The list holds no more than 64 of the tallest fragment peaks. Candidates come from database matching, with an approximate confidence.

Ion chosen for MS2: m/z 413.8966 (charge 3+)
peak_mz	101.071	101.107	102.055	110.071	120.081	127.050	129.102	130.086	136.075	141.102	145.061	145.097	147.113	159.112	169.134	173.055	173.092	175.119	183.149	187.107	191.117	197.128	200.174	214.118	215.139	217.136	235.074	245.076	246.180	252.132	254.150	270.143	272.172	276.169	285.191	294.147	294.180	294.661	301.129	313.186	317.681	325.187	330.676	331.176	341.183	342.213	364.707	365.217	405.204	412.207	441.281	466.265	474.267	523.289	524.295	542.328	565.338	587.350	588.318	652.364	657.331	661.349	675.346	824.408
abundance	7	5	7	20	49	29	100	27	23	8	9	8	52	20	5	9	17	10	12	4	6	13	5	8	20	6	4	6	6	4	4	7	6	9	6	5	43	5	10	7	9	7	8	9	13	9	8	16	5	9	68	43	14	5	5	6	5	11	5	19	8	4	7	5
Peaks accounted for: 147.113 (y1 +K); 294.180 (y2 +F); 365.217 (y3 +A); 466.265 (y4 +T); 565.338 (y5 +V); 652.364 (y6 +S); 285.191 (b3 +KVG); 342.213 (b4 +G); 441.281 (b5 +V); 588.318 (b6 +M[Oxidation]); 294.661 (b6^2); 675.346 (b7 +S); 129.102 (y1-H2O); 130.086 (y1-NH3); 276.169 (y2-H2O); 317.681 (y6-H2O^2); 325.187 (b4-NH3); 657.331 (b7-H2O); 101.107 (a1); 200.174 (a2); 145.097 (int(TA-CO)); 159.112 (int(SV-CO)); 173.092 (int(TA)); 187.107 (int(SV)); 214.118 (int(VGG)); 235.074 (int(M[Oxidation]S)); 313.186 (int(VGGV)); 120.081 (F immonium)
Ranked matches:
1. KVGGVM[Oxidation]SVTAFK | 99%
Mods: oxidation on M6
Molecular formula: C55H94N14O16S
Calculated monoisotopic mass: 1238.6693 Da
From protein: Alpha-2-HS-glycoprotein 2 (ahsg2, A0A1S3R078)
Species: Salmo salar
Neutral mass: 1238.668 Da

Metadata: Derived from Salmo salar. Sample conditions: material: blood serum. The enzyme used for digestion was trypsin. Peptides were fragmented with HCD and the spectra were recorded on Q Exactive.